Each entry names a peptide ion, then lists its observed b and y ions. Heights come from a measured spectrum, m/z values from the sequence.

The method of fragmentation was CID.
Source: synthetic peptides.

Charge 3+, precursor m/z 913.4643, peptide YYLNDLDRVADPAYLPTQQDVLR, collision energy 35
288.203 1 y2
327.134 1 b2
379.711 1 y6(2+)
387.271 1 y3
440.218 1 b3
478.762 18 y8(2+)
502.298 2 y4
527.254 1 b8(2+)
535.304 5 y9(2+)
554.261 1 b4
612.306 1 b10(2+)
616.835 2 y10(2+)
630.357 3 y5
652.354 1 y11(2+)
669.288 4 b5
669.820 4 b11(2+)
700.880 21 y12(2+)
753.865 11 b13(2+)
758.394 8 y13(2+)
758.416 8 y6
782.372 3 b6
793.912 2 y14(2+)
835.396 50 b14(2+)
843.446 1 y15(2+)
859.463 5 y7
891.938 96 b15(2+)
897.399 2 b7
921.497 1 y16(2+)
940.465 1 b16(2+)
956.516 100 y8
979.010 2 y17(2+)
990.989 1 b17(2+)
1035.553 2 y18(2+)
1053.500 2 b8
1055.018 4 b18(2+)
1069.600 23 y9
1093.066 1 y19(2+)
1119.047 2 b19(2+)
1152.568 3 b9
1176.561 2 b20(2+)
1223.605 5 b10
1226.095 2 b21(2+)
1232.663 6 y10
1288.161 1 y22(2+)
1303.700 1 y11
1338.632 13 b11
1400.753 3 y12
1435.685 1 b12
1506.722 3 b13
1515.780 1 y13
1586.817 1 y14
1669.786 3 b14
1685.886 1 y15
1782.870 4 b15
1980.970 1 b17

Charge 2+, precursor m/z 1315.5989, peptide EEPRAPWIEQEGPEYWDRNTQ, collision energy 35
512.246 1 b4
518.268 12 y4
583.283 1 b5
633.281 1 y10(2+)
633.295 1 y5
711.836 1 b12(2+)
819.374 2 y6
866.416 1 b7
975.935 1 y15(2+)
979.500 1 b8
982.438 6 y7
1024.461 1 y16(2+)
1059.979 1 y17(2+)
1108.542 6 b9
1111.480 1 y8
1135.019 1 b18(2+)
1186.556 100 y19(2+)
1192.041 1 b19(2+)
1208.533 2 y9
1236.601 1 b10
1242.564 8 b20(2+)
1251.078 8 y20(2+)
1265.555 14 y10
1365.643 6 b11
1394.597 2 y11
1422.665 1 b12
1519.718 1 b13
1522.656 4 y12
1648.760 3 b14
1651.698 2 y13
1764.782 1 y14
1811.823 1 b15
1997.903 1 b16

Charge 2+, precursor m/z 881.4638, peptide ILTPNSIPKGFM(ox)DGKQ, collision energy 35
275.171 1 y2
328.223 3 b3
332.193 8 y3
425.276 1 b4
447.220 2 y4
463.724 1 y8(2+)
511.306 1 b10(2+)
512.250 1 y9(2+)
539.319 1 b5
594.255 2 y5
612.308 7 y11(2+)
626.351 4 b6
658.358 1 b12(2+)
669.330 4 y12(2+)
715.871 3 b13(2+)
717.856 100 y13(2+)
739.435 12 b7
741.324 10 y6
744.382 2 b14(2+)
768.380 54 y14(2+)
798.345 9 y7
808.429 30 b15(2+)
824.922 5 y15(2+)
836.488 2 b8
926.440 1 y8
964.583 1 b9
1021.604 6 b10
1023.493 69 y9
1136.577 5 y10
1168.672 3 b11
1223.609 7 y11
1315.708 2 b12
1337.652 2 y12
1430.735 11 b13
1434.705 9 y13
1487.756 1 b14
1535.752 2 y14
1615.851 2 b15

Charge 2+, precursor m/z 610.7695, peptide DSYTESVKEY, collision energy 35
182.081 17 y1
203.066 3 b2
311.124 19 y2
313.163 1 y5(2+)
366.130 7 b3
428.208 1 y7(2+)
439.219 73 y3
455.711 1 b8(2+)
467.177 17 b4
509.740 29 y8(2+)
520.233 19 b9(2+)
538.287 19 y4
553.256 6 y9(2+)
596.220 17 b5
625.319 47 y5
683.252 9 b6
754.362 49 y6
782.320 45 b7
855.409 53 y7
910.415 20 b8
1018.473 13 y8
1039.458 100 b9
1105.505 1 y9

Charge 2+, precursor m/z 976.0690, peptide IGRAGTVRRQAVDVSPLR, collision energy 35
288.203 1 y2
327.214 1 b3
385.256 2 y3
398.251 1 b4
455.272 1 b5
472.288 3 y4
484.299 1 b9(2+)
492.777 1 y9(2+)
548.328 1 b10(2+)
556.320 1 b6
570.828 1 y10(2+)
571.356 67 y5
633.381 2 b12(2+)
655.389 1 b7
686.383 5 y6
690.895 23 b13(2+)
698.413 1 y12(2+)
740.429 2 b14(2+)
748.936 1 y13(2+)
777.447 1 y14(2+)
785.452 2 y7
811.490 6 b8
812.966 4 y15(2+)
832.471 3 b16(2+)
856.489 4 y8
889.013 100 b17(2+)
891.016 7 y16(2+)
919.527 4 y17(2+)
967.591 92 b9
984.547 6 y9
1095.649 2 b10
1140.648 5 y10
1166.687 1 b11
1265.755 3 b12
1296.750 2 y11
1380.782 30 b13
1395.818 1 y12
1479.850 5 b14
1496.866 1 y13
1553.887 1 y14
1566.882 1 b15
1624.924 1 y15
1777.019 1 b17